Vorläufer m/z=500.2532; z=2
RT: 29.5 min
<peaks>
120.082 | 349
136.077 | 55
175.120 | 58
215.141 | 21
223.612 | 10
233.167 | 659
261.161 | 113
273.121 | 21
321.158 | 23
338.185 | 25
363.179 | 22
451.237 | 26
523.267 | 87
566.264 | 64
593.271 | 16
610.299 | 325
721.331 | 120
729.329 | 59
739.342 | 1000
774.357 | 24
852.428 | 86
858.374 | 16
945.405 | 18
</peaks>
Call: FIESGQYR
Conf.: near certain
Alternative assignments: n/a
Modifications: none | Calculated monoisotopic mass: 998.4821 Da | Explained intensity: 92% | Bond coverage: 6 of 7 | Source protein: Transcription initiation factor TFIID subunit 7-like (TAF7L, Q5H9L4) | Residues: 375-382 | Observed mass: 998.492 Da
Fragment matches: 120.082 is imm(F); 136.077 is imm(Y); 175.120 is y1; 233.167 is a2; 261.161 is b2; 273.121 is SGQ internal; 321.158 is y2-NH3; 338.185 is y2; 523.267 is y4; 593.271 is y5-NH3; 610.299 is y5; 721.331 is y6-H2O; 739.342 is y6; 852.428 is y7

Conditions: Organism(s): Homo sapiens. Peptides were fragmented with HCD.